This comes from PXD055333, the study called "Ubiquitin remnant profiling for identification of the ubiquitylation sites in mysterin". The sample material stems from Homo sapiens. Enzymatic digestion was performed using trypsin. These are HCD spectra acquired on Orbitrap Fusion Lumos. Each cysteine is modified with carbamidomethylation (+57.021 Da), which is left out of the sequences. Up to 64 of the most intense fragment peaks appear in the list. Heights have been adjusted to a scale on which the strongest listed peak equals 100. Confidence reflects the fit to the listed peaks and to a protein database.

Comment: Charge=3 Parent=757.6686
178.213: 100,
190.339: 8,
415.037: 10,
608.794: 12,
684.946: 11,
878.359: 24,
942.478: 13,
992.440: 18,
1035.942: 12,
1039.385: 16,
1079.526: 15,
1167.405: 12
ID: LSSPSNYK[GG]LECPETDCEK (toss-up)
Fragment annotation:
608.79,b10-NH3^2
878.36,y7
992.44,y15^2
1035.94,y16^2